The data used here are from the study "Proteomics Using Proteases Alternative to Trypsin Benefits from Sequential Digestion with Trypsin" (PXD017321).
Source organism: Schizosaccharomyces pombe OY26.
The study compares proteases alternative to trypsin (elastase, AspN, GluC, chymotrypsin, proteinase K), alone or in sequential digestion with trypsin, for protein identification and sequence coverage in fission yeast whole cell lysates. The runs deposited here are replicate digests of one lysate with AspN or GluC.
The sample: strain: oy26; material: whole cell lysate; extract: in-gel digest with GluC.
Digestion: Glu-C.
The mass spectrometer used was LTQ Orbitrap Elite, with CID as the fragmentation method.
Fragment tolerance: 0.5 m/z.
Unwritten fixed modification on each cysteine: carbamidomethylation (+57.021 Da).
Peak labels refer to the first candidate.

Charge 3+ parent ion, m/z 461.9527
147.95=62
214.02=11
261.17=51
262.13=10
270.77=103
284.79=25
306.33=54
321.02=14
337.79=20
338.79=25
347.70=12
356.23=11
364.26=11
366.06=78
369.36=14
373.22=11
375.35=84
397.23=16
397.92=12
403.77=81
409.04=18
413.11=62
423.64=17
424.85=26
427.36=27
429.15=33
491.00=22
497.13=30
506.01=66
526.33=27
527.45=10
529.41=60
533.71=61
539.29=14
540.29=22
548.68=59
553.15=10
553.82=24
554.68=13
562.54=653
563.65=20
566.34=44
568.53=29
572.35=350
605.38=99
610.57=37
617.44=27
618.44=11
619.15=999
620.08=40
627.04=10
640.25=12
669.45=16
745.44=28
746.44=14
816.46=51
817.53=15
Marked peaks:
261.17	y2
284.79	b5++
375.35	b7-H2O++ or b10+++
427.36	a4
562.54	b10++
568.53	b5
605.38	y11-H2O++
617.44	y5
618.44	y5 isotope
619.15	b11++
745.44	y6
746.44	y6 isotope
816.46	y7
817.53	y7 isotope
Candidate: RKAVIAQRSLLE (99%)
Molecular formula: C60H110N20O17
Backbone bonds with an ion: 5 of 11
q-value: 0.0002
Species: Schizosaccharomyces pombe
Observed mass: 1382.836 Da
Order not fixed by the main ion series: R1-I5, R8-L10